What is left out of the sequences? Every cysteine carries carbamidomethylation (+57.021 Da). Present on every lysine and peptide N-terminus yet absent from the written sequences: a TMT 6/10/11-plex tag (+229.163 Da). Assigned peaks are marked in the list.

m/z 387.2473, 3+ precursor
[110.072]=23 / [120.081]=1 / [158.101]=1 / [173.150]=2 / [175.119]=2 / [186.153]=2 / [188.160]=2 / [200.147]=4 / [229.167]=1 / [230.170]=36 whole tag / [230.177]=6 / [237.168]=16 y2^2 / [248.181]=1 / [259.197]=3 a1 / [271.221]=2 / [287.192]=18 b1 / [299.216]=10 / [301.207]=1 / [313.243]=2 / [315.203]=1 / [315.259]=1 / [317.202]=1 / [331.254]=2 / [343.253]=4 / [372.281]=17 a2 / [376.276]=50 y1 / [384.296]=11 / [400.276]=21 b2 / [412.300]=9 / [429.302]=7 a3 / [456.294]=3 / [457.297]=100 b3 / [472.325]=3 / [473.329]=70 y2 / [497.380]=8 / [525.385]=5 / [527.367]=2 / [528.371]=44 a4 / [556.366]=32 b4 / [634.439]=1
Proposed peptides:
  GIGVMPK [95%]
Mods: only the fixed ones
Formula: C47[13C]8H96N10[15N]2O12S
Precursor mass error: +0.0 ppm
Matched intensity: 78%
Bond coverage: 6 of 6
Residues the ladder does not order: none

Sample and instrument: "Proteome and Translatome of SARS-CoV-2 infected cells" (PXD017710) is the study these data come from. The material is from Homo sapiens. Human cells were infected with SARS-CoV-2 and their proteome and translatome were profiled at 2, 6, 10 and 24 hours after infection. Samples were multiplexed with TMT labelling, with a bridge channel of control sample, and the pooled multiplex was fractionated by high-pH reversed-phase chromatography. Conditions of this sample: run type: fraction series; material: cells; fraction: 7. Protein digestion was performed with trypsin. How were the spectra acquired? On Q Exactive HF, using HCD.